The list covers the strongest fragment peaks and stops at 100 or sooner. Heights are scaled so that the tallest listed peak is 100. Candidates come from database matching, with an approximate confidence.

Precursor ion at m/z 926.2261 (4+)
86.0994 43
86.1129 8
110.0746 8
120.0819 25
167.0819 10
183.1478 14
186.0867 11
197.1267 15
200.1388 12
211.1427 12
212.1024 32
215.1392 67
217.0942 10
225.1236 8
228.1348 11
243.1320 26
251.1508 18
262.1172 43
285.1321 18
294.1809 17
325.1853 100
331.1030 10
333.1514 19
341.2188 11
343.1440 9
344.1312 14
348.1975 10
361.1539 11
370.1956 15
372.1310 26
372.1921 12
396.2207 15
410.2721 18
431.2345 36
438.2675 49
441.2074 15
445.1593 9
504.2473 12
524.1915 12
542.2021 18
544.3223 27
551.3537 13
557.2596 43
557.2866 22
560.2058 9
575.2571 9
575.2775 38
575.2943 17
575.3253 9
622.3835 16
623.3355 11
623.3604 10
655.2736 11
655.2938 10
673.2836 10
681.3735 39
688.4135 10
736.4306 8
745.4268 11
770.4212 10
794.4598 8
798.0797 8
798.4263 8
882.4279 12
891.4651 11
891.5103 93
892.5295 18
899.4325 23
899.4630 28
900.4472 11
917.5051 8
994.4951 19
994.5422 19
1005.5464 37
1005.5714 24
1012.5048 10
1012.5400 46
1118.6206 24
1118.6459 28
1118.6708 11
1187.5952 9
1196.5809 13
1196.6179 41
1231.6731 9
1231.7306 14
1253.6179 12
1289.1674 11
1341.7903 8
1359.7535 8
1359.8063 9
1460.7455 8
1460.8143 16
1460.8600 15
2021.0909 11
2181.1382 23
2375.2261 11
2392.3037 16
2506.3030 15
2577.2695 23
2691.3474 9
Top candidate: EIFNAPLNIIANPNC[+57.0215]STIQMTQILNPLHLHFK
Estimated probability: 0.99
Modified residues: carbamidomethylation on C15 | Monoisotopic mass: 3700.9222 Da | Intensity explained: 62% | Bonds covered: 21 of 31 | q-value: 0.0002 | Protein match: Aspartate-semialdehyde dehydrogenase (asd, O25801) | Location: 117-148
Peak assignments: PLN internal at 325.1853 | y7 at 891.5103 | a2 at 215.1392 | PLNI internal at 438.2675 | b9 at 1012.5400 | FN internal at 262.1172 | y20++ at 1196.6179 | y5 at 681.3735 | b5 at 575.2775 | y3 at 431.2345 | NP internal at 212.1024 | y9 at 1118.6459 | b8 at 899.4630 | y4 at 544.3223 | PNC[+57.0215] internal at 372.1310 | b2 at 243.1320 | immonium F at 120.0819 | y8 at 1005.5714 | y22 at 2577.2695 | y18 at 2181.1382 | b9-H2O at 994.5422 | HF internal at 285.1321 | LH internal at 251.1508 | y2 at 294.1809 | y21 at 2506.3030 | y12 at 1460.8600 | NAPL internal at 396.2207 | PL-CO internal at 183.1478 | y10 at 1231.7306 | PLNII internal at 551.3537 | b3-H2O at 372.1921 | PL internal at 211.1427 | y21++ at 1253.6179 | b4 at 504.2473 | b8-NH3 at 882.4279 | LN-CO internal at 200.1388 | y22++ at 1289.1674 | LN internal at 228.1348 | LNI internal at 341.2188 | y17 at 2021.0909 | QMT internal at 361.1539 | NA internal at 186.0867 | y20-NH3 at 2375.2261 | y11 at 1359.8063 | QMT-H2O internal at 343.1440 | y20-H2O++ at 1187.5952 | y20+++ at 798.0797 | y6 at 794.4598 | b2-H2O at 225.1236

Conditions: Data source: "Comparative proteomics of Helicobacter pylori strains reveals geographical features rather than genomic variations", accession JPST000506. Experimental condition: organism: Helicobacter pylori. Proteolysis was carried out with trypsin.